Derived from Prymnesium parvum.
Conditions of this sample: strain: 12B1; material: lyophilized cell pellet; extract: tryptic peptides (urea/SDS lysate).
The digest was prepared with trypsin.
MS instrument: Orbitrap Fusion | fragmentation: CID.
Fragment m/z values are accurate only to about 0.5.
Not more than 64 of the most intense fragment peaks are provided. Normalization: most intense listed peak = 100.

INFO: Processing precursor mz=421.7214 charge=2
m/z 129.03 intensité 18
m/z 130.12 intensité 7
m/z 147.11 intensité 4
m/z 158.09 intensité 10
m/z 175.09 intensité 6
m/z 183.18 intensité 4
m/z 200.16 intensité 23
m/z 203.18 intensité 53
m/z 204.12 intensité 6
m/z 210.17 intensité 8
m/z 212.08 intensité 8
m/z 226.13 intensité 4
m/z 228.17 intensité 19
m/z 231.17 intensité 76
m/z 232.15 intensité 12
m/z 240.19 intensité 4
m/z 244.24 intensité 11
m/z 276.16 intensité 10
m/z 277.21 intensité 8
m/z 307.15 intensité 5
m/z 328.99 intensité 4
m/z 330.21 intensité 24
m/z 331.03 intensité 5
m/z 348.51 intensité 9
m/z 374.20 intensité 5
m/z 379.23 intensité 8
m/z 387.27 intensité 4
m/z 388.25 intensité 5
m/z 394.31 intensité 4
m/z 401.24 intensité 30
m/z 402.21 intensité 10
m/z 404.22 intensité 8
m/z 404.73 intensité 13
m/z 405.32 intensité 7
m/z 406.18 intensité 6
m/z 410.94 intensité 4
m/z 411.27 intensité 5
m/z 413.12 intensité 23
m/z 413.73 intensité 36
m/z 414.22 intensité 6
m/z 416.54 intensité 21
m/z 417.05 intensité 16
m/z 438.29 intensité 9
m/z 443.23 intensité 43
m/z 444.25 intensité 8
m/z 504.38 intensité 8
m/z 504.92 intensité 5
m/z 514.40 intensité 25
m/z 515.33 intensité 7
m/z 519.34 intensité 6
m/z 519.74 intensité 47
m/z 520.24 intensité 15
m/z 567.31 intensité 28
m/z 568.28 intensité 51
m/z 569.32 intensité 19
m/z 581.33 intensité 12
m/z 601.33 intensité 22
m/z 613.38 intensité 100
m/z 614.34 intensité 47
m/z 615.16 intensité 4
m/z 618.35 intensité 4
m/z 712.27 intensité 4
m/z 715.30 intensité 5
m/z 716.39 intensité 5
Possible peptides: {"GAFYKEK": 0.60, "something else": 0.40}
Measured neutral mass: 841.428 Da
Interpreted peaks:
147.11 → y1
404.22 → y3
129.03 → b2
387.27 → y3-17
276.16 → b3 or y2
567.31 → y4 or b5